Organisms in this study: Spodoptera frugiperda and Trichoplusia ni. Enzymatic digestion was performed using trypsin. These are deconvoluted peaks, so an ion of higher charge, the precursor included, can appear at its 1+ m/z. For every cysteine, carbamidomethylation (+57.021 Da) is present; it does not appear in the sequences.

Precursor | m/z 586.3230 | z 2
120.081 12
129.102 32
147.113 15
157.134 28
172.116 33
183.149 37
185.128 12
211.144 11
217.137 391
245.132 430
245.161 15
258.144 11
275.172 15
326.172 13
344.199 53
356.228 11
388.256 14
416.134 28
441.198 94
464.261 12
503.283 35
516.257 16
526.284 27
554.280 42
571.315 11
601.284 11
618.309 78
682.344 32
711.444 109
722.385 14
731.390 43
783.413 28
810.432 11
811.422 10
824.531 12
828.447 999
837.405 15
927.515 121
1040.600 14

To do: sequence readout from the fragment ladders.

Precursor: m/z 586.3230; charge: 2+; neutral mass: 1170.631 Da.

y series, read from the C-terminus, beginning at water plus a proton (19.018):
y1 147.113: +128.095 = K
y2 275.172: +128.059 = Q
y3 388.256: +113.084 = L/I
y4 503.283: +115.027 = D
y5 618.309: +115.026 = D
y6 731.390: +113.081 = L/I
y7 828.447: +97.057 = P
y8 927.515: +99.068 = V
y9 1040.600: +113.085 = L/I
Between the last y ion and the whole peptide (MH+): 131.04 = M

From the N-terminus, the b series, with one proton (1.007) as its origin:
b2 245.132: +244.125 = a gap that could be F + P, or L/I + M
b3 344.199: +99.067 = V

For the matched peptide, MLVPIDDIQK, the calculated mass is 1170.632 Da. The steps do not tell L from I, so the letters chosen there are not shown by the ladders.

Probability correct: 99%
Annotation: 129.102 [y1-H2O], 147.113 [y1], 183.149 [internal-PI-CO], 211.144 [internal-PI], 217.137 [a2], 245.132 [b2], 258.144 [y2-NH3], 275.172 [y2], 326.172 [internal-PID], 344.199 [b3], 388.256 [y3], 441.198 [internal-PIDD], 464.261 [y8^2], 503.283 [y4], 554.280 [internal-PIDDI], 601.284 [y5-NH3], 618.309 [y5], 682.344 [internal-PIDDIQ], 731.390 [y6], 810.432 [y7-H2O], 811.422 [y7-NH3], 828.447 [y7], 927.515 [y8], 1040.600 [y9]